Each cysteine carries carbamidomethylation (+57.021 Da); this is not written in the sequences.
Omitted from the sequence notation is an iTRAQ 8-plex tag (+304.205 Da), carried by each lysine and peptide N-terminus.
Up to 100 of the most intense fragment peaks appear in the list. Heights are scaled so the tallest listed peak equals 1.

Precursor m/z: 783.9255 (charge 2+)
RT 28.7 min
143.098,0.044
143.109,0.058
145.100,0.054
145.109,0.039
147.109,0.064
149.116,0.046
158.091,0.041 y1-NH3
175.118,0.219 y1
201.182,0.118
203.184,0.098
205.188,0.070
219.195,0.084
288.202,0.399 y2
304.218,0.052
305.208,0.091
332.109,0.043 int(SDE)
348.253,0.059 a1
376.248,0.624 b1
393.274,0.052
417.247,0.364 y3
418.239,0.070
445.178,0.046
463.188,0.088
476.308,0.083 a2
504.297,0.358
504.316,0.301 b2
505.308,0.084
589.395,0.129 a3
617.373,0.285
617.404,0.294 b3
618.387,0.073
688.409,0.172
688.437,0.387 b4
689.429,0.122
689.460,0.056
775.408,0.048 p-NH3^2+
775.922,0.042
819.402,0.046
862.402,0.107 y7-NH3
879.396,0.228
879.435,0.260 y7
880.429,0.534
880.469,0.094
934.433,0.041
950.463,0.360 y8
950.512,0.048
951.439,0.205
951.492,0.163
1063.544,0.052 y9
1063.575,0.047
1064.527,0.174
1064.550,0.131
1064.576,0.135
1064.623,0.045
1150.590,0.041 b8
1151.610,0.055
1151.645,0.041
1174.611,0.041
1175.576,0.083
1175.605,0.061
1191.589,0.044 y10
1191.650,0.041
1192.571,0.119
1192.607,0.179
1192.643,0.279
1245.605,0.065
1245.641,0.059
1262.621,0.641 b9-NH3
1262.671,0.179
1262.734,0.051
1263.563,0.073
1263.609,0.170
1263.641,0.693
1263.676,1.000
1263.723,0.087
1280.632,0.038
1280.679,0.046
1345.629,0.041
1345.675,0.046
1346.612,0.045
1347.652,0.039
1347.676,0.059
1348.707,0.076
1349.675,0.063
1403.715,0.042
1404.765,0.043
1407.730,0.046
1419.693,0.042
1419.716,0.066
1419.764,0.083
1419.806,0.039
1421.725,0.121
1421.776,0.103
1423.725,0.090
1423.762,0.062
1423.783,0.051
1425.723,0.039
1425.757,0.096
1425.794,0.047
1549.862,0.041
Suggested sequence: AQLAPYSDELR - 99%
Modified residues: only the fixed ones
Theoretical neutral mass: 1565.8356 Da
Error: +0.5 ppm
Cleavages seen: 7 of 10
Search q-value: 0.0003
From protein: Apolipoprotein A-I (APOA1, A0ABI7YH13)
Position in protein: 234-244
Order not shown by the fragments: P5-D8

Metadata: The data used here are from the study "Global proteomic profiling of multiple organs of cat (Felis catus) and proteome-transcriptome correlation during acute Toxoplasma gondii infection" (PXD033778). Sample species: Felis catus. Sample details: time: 7 days post-infection. Proteins were digested with trypsin. Which instrument? TripleTOF 5600.